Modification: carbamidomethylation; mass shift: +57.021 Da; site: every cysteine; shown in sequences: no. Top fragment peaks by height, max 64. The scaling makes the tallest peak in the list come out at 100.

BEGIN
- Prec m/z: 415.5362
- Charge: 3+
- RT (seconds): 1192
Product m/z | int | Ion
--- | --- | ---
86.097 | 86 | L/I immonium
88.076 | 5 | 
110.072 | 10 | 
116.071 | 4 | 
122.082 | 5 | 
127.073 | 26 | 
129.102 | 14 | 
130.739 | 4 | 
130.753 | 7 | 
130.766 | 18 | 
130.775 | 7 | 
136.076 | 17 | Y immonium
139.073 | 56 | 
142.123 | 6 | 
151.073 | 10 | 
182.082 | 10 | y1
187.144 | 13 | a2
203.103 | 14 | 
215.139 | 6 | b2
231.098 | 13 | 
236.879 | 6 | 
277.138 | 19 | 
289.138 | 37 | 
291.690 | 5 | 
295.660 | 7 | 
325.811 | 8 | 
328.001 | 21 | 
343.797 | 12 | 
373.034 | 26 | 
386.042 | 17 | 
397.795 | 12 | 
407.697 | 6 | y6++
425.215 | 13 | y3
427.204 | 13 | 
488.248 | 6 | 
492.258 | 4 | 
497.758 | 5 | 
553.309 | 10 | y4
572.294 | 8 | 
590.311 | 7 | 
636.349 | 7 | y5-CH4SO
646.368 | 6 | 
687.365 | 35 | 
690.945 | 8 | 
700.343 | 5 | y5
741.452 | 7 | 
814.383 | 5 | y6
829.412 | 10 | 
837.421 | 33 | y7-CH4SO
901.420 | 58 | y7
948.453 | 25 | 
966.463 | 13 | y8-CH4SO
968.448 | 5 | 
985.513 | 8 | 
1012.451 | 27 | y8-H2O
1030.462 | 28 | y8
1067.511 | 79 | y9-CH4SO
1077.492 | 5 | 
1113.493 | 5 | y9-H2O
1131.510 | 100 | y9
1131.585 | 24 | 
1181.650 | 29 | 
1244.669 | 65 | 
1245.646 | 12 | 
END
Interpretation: ITESNM(ox)KSRY
Conf.: 99%
Share of listed intensity explained: 44%; Bonds covered: 8 of 9; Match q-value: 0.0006; Measured neutral mass: 1243.587 Da; Stretches of unproven order: S8-R9

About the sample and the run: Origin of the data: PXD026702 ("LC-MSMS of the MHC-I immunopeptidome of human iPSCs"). The sample was obtained from Homo sapiens. Enzyme: none (no digestion step). Which instrument? Q Exactive HF.